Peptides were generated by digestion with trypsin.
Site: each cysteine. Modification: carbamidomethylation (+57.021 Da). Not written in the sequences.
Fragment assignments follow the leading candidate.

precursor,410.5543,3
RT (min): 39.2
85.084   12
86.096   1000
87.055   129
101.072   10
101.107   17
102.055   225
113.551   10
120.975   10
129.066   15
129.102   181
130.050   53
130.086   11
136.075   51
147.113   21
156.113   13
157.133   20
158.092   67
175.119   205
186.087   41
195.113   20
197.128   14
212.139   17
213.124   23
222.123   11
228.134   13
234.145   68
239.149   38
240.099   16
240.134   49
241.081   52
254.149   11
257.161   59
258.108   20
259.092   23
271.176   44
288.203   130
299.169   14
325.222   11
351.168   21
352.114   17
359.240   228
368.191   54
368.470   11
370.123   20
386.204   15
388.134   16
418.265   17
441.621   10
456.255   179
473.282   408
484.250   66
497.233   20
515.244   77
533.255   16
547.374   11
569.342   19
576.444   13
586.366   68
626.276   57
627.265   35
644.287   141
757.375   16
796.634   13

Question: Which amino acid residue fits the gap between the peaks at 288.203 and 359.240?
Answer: The match is alanine (A): gap 71.037, residue mass 71.037.

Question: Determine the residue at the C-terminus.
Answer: Arginine [R].

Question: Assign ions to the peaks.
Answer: y1+ +R = 175.119; y2+ +L = 288.203; y3+ +A = 359.240; y4+ +N = 473.282; y5+ +L = 586.366; b2+ +KQ = 257.161; b3+ +E = 386.204; b4+ +E = 515.244; b5+ +E = 644.287; b6+ +L = 757.375; y1-NH3+ = 158.092; y2-NH3+ = 271.176; y4-NH3+ = 456.255; y5-NH3+ = 569.342; b2-H2O+ = 239.149; b2-NH3+ = 240.134; b3-H2O+ = 368.191; b4-H2O+ = 497.233; b5-H2O+ = 626.276; b5-NH3+ = 627.265; a1+ = 101.107; int. NA = 186.087; int. LN = 228.134; int. QE-H2O = 240.099; int. EE-H2O = 241.081; int. QE = 258.108; int. EE = 259.092; int. LNA = 299.169; int. EEE-H2O = 370.123; int. EEE = 388.134; L/I immonium = 86.096; N immonium = 87.055; Q immonium = 101.072; E immonium = 102.055

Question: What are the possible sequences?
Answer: KQEEELNALR
Confidence in the match: confident, 99%
Alternatives: none found

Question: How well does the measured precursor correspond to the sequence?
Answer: The expected m/z is 410.5543, making the error -0.1 ppm.

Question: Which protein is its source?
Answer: DUF904 domain-containing protein (DD776_02260, A0A3N5C890, Helicobacter pylori), residues 24 to 33; it is shared, with other genes numbering 10.

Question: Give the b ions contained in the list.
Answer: b2, b3, b4, b5 and b6.